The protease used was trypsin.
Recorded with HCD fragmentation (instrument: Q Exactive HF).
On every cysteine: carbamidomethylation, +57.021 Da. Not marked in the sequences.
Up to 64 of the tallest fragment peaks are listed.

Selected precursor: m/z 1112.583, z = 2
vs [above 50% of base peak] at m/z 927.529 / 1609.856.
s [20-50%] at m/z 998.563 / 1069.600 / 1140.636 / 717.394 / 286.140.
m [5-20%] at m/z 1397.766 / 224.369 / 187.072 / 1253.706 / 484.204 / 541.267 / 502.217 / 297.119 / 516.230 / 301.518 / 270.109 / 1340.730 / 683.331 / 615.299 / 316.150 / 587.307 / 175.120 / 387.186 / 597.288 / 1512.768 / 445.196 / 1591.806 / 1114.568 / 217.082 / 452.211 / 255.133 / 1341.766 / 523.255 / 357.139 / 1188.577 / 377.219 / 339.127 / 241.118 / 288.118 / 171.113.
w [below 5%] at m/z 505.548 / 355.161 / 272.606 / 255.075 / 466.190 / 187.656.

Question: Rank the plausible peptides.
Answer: DAVTDLPDGSLAAAPLPTAATTR, probability 0.99

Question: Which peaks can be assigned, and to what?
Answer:
y1 +R 175.120
y3 +TT 377.219
y7 717.394
y9 +PL 927.529
y10 +A 998.563
y11 +A 1069.600
y12 +A 1140.636
y13 +L 1253.706
y14 +S 1340.730
y15 +G 1397.766
y17 +PD 1609.856
b2 +DA 187.072
b3 +V 286.140
b4 +T 387.186
b5 +D 502.217
b6 +L 615.299
b5-H2O 484.204
b6-H2O 597.288
a6 587.307
int(AV) 171.113
int(TD) 217.082
int(PDG) 270.109
int(VTD) 316.150
int(PDGS) 357.139

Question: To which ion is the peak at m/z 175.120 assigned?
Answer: The ion observed at m/z 175.120 is y1. It represents the last residue (R), charge 1+.